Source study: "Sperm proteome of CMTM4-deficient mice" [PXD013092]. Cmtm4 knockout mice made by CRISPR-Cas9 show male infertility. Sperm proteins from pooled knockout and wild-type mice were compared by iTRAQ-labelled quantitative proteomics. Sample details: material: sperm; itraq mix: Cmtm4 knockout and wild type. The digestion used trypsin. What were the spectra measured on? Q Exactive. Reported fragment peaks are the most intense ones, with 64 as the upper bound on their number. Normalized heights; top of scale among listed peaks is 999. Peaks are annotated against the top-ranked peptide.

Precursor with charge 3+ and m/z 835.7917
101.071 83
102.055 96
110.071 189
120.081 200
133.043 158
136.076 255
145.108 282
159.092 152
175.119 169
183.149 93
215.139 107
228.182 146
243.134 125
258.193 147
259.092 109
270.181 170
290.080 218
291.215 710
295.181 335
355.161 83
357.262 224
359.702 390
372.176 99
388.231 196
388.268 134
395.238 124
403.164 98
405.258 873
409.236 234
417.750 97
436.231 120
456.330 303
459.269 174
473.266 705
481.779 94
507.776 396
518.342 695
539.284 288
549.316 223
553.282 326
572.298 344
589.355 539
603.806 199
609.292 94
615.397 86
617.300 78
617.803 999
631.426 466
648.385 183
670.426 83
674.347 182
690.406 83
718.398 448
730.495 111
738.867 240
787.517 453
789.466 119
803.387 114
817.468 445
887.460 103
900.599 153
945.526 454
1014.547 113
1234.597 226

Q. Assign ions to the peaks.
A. y1 +K[iTRAQ4plex] (291.215) | y2 +N (405.258) | y3 +I (518.342) | y4 +I (631.426) | y5 +V (730.495) | y6 +G (787.517) | y7 +L (900.599) | b3 +[iTRAQ4plex]-K[iTRAQ4plex]GD (589.355) | b3^2 (295.181) | b4 +E (718.398) | b4^2 (359.702) | b5 +V (817.468) | b5^2 (409.236) | b6 +Q (945.526) | b6^2 (473.266) | b7^2 +C[Carbamidomethyl] (553.282) | b8 +E (1234.597) | b8^2 (617.803) | b9^2 +I (674.347) | b10^2 +E (738.867) | b11^2 +E (803.387) | y2-NH3 (388.231) | b8-NH3^2 (609.292) | a4 (690.406) | a5 (789.466) | internal EI-CO (215.139) | internal EI (243.134) | internal EE (259.092) | internal LGV (270.181) | internal C[Carbamidomethyl]E (290.080) | internal EIE (372.176) | internal C[Carbamidomethyl]EI (403.164) | imm(Q) (101.071) | imm(E) (102.055) | imm(C(cam)) (133.043) | whole tag (145.108)

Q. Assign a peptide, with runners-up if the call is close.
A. [iTRAQ4plex]-K[iTRAQ4plex]GDEVQC[Carbamidomethyl]EIEELGVIINK[iTRAQ4plex]
Posterior probability: 0.99

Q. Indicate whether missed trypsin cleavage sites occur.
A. Yes, 1: after K1.